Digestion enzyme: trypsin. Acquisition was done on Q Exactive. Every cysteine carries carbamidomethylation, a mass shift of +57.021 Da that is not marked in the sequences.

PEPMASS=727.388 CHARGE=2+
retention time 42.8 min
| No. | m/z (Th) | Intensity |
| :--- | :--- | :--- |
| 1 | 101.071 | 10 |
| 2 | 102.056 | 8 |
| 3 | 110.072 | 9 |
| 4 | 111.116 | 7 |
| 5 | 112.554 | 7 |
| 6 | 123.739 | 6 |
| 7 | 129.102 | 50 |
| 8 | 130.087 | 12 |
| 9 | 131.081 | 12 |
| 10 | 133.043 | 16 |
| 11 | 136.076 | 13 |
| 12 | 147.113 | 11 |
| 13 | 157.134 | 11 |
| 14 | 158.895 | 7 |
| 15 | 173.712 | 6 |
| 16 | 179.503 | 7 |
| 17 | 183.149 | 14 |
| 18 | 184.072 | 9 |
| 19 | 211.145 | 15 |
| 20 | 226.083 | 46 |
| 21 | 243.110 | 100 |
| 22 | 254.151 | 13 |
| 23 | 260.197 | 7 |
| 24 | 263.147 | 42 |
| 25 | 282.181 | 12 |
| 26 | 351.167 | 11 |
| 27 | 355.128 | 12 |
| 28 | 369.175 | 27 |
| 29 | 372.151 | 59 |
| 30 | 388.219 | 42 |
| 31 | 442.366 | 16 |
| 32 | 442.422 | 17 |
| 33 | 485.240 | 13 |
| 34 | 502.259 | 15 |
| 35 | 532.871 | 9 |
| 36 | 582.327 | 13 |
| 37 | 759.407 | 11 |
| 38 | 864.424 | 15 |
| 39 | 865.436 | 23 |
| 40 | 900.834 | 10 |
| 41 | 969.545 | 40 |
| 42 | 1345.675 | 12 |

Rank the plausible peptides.
NQELPIASVNPSGK (0.99)

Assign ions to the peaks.
147.113: y1+, 388.219: y4+, 502.259: y5+, 759.407: y8+, 969.545: y10+, 243.110: b2+, 372.151: b3+, 485.240: b4+, 129.102: y1-H2O+, 130.087: y1-NH3+, 226.083: b2-NH3+, 355.128: b3-NH3+, 183.149: internal LP-CO, 211.145: internal LP, 282.181: internal PIA, 582.327: internal PIASVN, 101.071: immonium Q, 102.056: immonium E

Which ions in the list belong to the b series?
b2, b3 and b4.

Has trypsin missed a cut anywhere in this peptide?
No, none.